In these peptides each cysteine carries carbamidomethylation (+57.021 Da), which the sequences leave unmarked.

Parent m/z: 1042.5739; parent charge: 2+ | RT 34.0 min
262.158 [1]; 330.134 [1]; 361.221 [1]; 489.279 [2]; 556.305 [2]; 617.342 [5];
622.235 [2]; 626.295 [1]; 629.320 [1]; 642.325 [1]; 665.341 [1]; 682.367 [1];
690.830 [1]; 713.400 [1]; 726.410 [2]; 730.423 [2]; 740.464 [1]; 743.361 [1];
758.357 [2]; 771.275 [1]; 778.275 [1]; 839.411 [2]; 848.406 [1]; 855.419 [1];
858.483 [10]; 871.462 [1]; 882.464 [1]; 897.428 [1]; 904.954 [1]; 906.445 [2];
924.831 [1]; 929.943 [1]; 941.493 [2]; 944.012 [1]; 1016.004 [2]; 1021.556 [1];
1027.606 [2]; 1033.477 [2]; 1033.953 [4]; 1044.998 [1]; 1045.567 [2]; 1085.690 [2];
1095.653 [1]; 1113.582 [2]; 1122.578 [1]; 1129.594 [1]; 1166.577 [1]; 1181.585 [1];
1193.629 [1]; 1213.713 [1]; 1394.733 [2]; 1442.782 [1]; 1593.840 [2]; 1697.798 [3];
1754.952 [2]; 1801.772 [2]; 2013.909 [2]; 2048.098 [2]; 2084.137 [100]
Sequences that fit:
  VTGVQASDLELLQIQQVSR | 90%
Mods: none | Calculated monoisotopic mass: 2083.1273 Da | Cleavages seen: 9 of 18 | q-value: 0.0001
Matched peaks: 361.221 y3, 489.279 y4, 617.342 y5, 730.423 y6, 858.483 y7, 1213.713 y10, 556.305 b6, 758.357 b8, 871.462 b9, 1113.582 b11, 713.400 y6-NH3, 2084.137 precursor

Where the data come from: The sample material stems from Phytophthora nicotianae. Conditions of this sample: material: zoospore flagella membrane fraction; time: zoospore stage; medium: V8 liquid medium, then 2% water agar for 7 days, zoospores released in water; extract: membrane-enriched (Mem-PER), SDS-PAGE gel band in-gel tryptic digest. The sample was digested using trypsin. Instrument: timsTOF Pro.